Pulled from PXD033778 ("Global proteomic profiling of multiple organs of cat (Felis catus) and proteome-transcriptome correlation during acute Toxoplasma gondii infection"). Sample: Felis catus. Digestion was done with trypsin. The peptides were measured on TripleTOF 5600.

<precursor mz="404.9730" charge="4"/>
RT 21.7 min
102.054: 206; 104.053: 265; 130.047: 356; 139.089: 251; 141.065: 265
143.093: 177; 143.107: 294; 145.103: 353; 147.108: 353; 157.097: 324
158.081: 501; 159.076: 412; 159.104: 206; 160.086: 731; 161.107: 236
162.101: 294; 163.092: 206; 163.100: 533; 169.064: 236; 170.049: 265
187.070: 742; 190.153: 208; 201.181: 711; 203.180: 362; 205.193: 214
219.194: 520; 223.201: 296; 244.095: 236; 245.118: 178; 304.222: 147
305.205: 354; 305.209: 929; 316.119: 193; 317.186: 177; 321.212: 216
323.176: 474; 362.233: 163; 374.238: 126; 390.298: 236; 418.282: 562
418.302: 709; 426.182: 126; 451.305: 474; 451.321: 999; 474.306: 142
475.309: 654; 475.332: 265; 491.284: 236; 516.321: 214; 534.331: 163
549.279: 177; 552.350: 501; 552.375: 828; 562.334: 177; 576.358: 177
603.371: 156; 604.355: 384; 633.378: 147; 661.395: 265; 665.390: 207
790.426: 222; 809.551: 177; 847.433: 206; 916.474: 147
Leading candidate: (itraq8)-LGEGEGSMTK(itraq8) (almost certain)
Elemental formula: C54[13C]14H117N17[15N]2O23S
Cleavages seen: 8 of 9
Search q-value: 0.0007
Measured neutral mass: 1615.863 Da
Stretches of unproven order: S7-M8
Fragment assignments:
ion	m/z
y1+	451.32
y2+	552.38
b1+	418.30
b2+	475.31
b3+	604.36
b4+	661.40
b5+	790.43
b6+	847.43
y3-H2O+	665.39
b7-H2O+	916.47
a1+	390.30
a3+	576.36
int GEG	244.10
imm(E)	102.05
imm(M)	104.05